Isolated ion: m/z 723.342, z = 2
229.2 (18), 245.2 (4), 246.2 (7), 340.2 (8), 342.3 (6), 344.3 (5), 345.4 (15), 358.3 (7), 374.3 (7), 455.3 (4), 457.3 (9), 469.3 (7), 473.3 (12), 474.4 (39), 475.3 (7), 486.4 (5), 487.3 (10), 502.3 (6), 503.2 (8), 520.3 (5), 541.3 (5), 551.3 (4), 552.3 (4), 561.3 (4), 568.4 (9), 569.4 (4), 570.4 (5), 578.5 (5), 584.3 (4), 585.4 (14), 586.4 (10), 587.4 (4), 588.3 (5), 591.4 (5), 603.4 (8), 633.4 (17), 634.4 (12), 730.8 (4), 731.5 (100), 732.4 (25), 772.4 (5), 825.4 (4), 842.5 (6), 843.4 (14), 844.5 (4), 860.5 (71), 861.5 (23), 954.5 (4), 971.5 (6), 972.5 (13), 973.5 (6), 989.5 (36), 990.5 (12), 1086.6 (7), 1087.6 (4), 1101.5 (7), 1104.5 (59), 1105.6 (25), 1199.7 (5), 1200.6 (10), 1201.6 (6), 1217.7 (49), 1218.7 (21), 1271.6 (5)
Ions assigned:
- y2, 246.2
- y3, 345.4
- y4, 474.4
- y5, 603.4
- y7, 731.5
- y8, 860.5
- y9, 989.5
- y10, 1104.5
- y11, 1217.7
- b2, 229.2
- b3, 342.3
- b4, 457.3
- b7, 772.4
- b8, 843.4
- b9, 972.5
- b10, 1101.5
- b11, 1200.6
- b12, 1271.6
- y5-H2O, 585.4
- y8-H2O, 842.5
- y9-H2O, 971.5
- y10-H2O, 1086.6
- y11-H2O, 1199.7
- b5-H2O, 568.4
- b8-H2O, 825.4
- b9-H2O, 954.5
- y4 13C, 475.3
- y7 13C, 732.4
- b8 13C, 844.5
- y8 13C, 861.5
- b9 13C, 973.5
- y9 13C, 990.5
- y10 13C, 1105.6
- b11 13C, 1201.6
- y11 13C, 1218.7
Peptide: VEIDEEGAEEVAR - secure
Modifications: none
Explained intensity: 78%
Cleavages seen: 11 of 12
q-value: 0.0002
From protein: Holliday junction branch migration complex subunit RuvB (ruvB, P61529)
Location: 199-211
Taxon: Bdellovibrio bacteriovorus
Precursor neutral mass: 1444.669 Da
Stretches of unproven order: V1-E2

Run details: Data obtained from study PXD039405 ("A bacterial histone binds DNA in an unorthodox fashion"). Recorded for this sample: organism: Bdellovibrio bacteriovorus; material: cells; extract: sucrose gradient top fraction (soluble cytosolic proteins); method: LTQ Orbitrap Velos, CID, 120 min stepped gradient. Protease: trypsin. Fragment ions were generated by CID. MS2 resolution: low (0.5 m/z tolerance).